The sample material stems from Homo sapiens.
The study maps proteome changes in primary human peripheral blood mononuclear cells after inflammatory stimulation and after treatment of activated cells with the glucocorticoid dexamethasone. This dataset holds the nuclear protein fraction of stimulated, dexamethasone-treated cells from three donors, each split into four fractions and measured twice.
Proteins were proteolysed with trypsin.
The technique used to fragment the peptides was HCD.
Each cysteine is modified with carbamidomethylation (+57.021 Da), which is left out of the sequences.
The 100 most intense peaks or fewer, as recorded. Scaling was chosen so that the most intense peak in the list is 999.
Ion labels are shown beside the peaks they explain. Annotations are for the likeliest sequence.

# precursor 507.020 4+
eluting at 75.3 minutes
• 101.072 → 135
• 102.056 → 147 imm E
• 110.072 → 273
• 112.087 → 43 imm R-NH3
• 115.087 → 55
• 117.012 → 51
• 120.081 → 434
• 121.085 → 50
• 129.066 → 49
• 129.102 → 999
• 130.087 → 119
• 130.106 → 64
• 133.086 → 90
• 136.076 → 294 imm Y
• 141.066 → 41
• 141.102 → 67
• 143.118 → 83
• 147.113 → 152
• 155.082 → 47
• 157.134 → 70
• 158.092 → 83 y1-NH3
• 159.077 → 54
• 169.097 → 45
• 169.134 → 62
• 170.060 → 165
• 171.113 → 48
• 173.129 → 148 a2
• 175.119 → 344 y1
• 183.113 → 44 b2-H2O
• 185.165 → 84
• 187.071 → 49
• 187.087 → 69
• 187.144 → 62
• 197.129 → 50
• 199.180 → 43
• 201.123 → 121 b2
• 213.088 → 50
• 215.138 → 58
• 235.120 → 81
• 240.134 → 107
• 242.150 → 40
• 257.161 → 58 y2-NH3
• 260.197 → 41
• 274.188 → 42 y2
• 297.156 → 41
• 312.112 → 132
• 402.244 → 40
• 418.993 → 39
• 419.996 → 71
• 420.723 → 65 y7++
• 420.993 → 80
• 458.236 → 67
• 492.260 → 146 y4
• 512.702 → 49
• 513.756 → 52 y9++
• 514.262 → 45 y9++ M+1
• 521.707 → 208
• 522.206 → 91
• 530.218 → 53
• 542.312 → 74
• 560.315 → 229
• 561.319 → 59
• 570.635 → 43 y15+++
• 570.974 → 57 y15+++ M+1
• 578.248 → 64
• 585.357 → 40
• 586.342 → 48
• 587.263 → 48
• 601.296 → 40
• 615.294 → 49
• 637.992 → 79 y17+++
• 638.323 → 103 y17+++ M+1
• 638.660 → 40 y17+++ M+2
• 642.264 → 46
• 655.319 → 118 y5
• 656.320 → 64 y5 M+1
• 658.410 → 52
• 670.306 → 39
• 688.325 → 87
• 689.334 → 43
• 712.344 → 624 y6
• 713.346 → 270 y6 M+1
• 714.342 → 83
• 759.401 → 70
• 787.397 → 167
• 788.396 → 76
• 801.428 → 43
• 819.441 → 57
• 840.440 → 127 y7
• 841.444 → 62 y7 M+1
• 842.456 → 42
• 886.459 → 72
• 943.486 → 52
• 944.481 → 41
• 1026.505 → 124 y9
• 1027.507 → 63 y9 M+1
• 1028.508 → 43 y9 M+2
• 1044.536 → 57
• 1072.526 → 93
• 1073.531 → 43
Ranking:
* ISDDRLTVVGEKGYSMVR: 90%
Formula: C86H145N25O29S | Explained intensity: 34% | Backbone bonds with an ion: 10 of 17 | Protein match: Set1/Ash2 histone methyltransferase complex subunit ASH2 (ASH2L, Q9UBL3) | Location: 394-411 | Protein's organism: Homo sapiens | Order not fixed by the main ion series: D4-V9, G10-E11, S15-M16